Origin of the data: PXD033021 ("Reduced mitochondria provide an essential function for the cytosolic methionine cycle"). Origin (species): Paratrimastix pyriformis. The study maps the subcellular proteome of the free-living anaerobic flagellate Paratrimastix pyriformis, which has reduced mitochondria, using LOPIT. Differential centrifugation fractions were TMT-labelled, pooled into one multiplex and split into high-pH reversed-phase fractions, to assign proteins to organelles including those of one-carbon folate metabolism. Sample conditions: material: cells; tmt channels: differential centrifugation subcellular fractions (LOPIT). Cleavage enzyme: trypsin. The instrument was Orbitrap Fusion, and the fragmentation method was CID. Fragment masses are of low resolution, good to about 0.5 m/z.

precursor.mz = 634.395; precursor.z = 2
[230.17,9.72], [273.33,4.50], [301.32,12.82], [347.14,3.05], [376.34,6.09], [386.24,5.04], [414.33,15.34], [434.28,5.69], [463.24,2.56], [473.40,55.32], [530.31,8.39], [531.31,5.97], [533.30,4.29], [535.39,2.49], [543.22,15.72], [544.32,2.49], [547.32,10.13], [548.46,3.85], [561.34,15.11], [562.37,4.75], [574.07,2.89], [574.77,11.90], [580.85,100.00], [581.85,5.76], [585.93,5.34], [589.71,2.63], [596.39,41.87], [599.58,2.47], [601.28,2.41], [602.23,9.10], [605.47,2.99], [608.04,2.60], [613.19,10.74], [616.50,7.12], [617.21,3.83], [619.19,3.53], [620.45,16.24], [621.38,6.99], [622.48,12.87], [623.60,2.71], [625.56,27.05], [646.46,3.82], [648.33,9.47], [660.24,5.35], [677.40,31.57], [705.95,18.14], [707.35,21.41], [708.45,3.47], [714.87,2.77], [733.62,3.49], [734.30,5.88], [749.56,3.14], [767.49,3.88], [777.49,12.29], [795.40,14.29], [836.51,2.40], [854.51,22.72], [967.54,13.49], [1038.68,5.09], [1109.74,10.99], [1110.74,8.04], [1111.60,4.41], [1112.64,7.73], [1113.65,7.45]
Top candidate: [+229.1629]-ALFSFPK[+229.1629] (prob. 99%)
Mods: a TMT 6/10/11-plex tag on the N-terminus and a TMT 6/10/11-plex tag on K7
Molecular formula: C57[13C]8H100N10[15N]2O13
Monoisotopic mass: 1266.7742 Da
Explained intensity: 44%
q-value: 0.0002
Organism: Paratrimastix pyriformis
Order not fixed by the main ion series: none
Peak labels:
mz,ion
273.33,a(1)+
301.32,b(1)+
376.34,y(1)+
386.24,a(2)+
414.33,b(2)+
473.40,y(2)+
533.30,a(3)+
543.22,b(3)-H2O+
544.32,b(3)-H2O+ 13C
561.34,b(3)+
562.37,b(3)+ 13C
602.23,y(3)-H2O+
620.45,y(3)+
621.38,y(3)+ 13C
625.56,parent-H2O++
648.33,b(4)+
707.35,y(4)+
708.45,y(4)+ 13C
767.49,a(5)+
777.49,b(5)-H2O+
795.40,b(5)+
836.51,y(5)-H2O+
854.51,y(5)+
967.54,y(6)+